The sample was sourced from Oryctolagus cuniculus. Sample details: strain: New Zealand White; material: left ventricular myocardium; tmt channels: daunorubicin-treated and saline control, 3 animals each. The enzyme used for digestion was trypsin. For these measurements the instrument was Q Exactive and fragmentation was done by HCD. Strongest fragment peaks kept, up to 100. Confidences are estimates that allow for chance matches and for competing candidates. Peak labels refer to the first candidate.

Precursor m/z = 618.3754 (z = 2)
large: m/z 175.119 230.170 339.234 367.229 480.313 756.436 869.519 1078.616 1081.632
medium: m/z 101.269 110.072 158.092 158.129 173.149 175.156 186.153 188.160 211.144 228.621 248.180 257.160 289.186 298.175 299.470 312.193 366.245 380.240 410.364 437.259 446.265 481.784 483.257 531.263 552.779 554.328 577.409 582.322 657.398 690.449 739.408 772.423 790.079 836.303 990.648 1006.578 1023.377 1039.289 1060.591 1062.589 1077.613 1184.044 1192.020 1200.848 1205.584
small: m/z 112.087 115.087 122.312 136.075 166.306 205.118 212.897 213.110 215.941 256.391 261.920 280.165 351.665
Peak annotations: 175.12 is y1, 756.44 is y7, 869.52 is y8, 367.23 is b1, 480.31 is b2, 690.45 is b4, 446.27 is b6^2+, 481.78 is b7^2+, 158.09 is y1-17, 257.16 is y2-17, 739.41 is y7-17, 380.24 is b5-18^2+, 437.26 is b6-18^2+, 339.23 is a1, 211.14 is internal LP, 280.17 is internal PLS-18, 298.18 is internal PLS, 483.26 is internal PLSNA, 582.32 is internal PLSNAV, 110.07 is H immonium, 112.09 is R-17 immonium, 230.17 is intact tag
Match: (+229.16)-HLPLSNAVR - very high
PTMs: a TMT 6/10/11-plex tag on the N-terminus
Chemical formula: C52[13C]4H95N16[15N]O14
Theoretical neutral mass: 1234.7349 Da
Intensity explained: 61%
Source protein: Titin (Q28633)
Order not fixed by the main ion series: P3-L4, S5-N6